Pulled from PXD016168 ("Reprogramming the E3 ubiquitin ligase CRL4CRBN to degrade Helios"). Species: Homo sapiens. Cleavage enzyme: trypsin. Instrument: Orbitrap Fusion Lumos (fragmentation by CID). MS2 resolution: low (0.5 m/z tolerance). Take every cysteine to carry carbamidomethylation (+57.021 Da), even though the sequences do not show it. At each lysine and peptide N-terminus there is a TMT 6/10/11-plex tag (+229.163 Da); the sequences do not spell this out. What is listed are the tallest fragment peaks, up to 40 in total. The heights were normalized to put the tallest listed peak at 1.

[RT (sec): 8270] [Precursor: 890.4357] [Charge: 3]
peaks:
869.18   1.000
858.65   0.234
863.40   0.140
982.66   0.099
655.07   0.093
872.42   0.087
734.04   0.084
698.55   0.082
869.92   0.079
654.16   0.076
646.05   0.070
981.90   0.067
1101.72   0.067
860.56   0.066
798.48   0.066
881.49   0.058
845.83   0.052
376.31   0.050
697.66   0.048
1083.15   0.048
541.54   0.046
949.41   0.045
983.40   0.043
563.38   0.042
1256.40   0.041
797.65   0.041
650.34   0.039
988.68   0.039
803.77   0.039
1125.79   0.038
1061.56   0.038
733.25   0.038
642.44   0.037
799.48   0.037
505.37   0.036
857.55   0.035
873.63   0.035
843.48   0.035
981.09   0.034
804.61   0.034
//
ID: GFESPSDNSSAM[Oxidation]LLQW[Dioxidation]HEK (low)
Observed mass: 2668.285 Da
Peak labels:
655.07	b11^2
1101.72	y6
860.56	y4
376.31	y1
1083.15	b17^2
949.41	b7
563.38	b3
650.34	b4
988.68	y5
642.44	y3
505.37	y2
843.48	y4-NH3